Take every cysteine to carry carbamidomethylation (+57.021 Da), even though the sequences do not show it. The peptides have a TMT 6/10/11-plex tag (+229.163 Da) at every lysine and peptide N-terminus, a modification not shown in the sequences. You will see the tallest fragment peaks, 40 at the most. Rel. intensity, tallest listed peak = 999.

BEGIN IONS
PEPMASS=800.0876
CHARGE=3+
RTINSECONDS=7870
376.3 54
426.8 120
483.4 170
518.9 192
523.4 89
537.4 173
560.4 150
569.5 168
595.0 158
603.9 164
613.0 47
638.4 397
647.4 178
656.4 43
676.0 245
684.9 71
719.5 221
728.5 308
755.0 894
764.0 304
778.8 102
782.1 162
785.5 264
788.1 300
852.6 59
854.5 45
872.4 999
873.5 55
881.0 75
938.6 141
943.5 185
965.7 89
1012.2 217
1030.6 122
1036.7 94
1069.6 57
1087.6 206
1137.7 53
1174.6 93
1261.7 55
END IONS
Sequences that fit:
#1 HGIPFALATSSGSASFDM[Oxidation]K: 0.99
Molecular formula: C101[13C]8H170N24[15N]2O32S | Mass error: +0.2 ppm | Bond coverage: 14 of 18 | From protein: Pseudouridine-5'-phosphatase (PUDP, Q08623) | Observed mass: 2397.241 Da
Annotated peaks: 376.3 (y1), 426.8 (b6^2), 483.4 (b7^2), 518.9 (b8^2), 523.4 (y2), 537.4 (b3), 560.4 (b9-H2O^2), 569.5 (b9^2), 603.9 (b10-H2O^2), 613.0 (b10^2), 638.4 (y3), 647.4 (b11-H2O^2), 656.4 (b11^2), 676.0 (b12-H2O^2), 684.9 (b12^2), 719.5 (b13-H2O^2), 728.5 (b13^2), 755.0 (b14-H2O^2), 764.0 (b14^2), 785.5 (y4), 852.6 (b6), 854.5 (y5-H2O), 872.4 (y5), 873.5 (y5+i), 881.0 (b16^2), 938.6 (b17^2), 943.5 (y6), 965.7 (b7), 1012.2 (b18^2), 1030.6 (y7), 1036.7 (b8), 1069.6 (y8-H2O), 1087.6 (y8), 1137.7 (b9), 1174.6 (y9), 1261.7 (y10)

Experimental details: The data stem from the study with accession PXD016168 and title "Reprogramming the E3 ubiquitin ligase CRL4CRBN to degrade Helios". Sampled organism(s): Homo sapiens. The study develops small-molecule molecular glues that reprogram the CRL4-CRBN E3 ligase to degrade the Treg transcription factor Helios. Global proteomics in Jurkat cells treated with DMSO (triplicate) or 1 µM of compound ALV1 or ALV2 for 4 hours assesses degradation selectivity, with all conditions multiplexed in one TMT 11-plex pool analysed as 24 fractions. Peptides were produced with trypsin as the protease. Spectra from Orbitrap Fusion Lumos, fragmentation method CID. MS2 resolution: low (0.5 m/z tolerance).